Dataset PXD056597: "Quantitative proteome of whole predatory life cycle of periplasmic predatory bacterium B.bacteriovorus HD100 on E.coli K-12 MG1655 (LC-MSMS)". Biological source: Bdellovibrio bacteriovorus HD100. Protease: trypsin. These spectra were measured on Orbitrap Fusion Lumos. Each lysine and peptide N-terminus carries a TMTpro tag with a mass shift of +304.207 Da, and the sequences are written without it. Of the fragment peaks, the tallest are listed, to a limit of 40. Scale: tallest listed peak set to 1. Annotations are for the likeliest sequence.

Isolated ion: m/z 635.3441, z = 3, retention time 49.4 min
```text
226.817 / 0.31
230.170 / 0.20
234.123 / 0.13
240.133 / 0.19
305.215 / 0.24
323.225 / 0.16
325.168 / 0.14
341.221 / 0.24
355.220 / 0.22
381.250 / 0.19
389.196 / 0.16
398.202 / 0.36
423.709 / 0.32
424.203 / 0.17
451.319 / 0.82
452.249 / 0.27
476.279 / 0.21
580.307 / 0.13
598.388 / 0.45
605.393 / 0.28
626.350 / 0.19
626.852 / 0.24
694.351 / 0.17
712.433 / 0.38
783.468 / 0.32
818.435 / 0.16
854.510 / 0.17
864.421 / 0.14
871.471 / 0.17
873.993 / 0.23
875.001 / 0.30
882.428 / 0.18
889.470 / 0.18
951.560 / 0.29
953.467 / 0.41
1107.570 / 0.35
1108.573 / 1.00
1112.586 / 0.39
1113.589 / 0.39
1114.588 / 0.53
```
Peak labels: 451.319 y1, 598.388 y2, 953.467 b6, 712.433 y3, 783.468 y4, 951.560 y6, 452.249 b1, 305.215 whole tag, 476.279 y6++, 240.133 int APA, 882.428 b5, 889.470 b6-CH4SO, 694.351 b3, 854.510 y5, 818.435 b5-CH4SO, 864.421 b5-H2O, 580.307 b2
Sequences that fit:
1) M(ox)QNTSAPAANFK, 0.99
Elemental formula: C70[13C]14H136N18[15N]4O25S
Cleavages seen: 10 of 11
From protein: DUF306 domain-containing protein (Bd2650, Q6MJW6)
Location: 1-12
Neutral mass: 1903.010 Da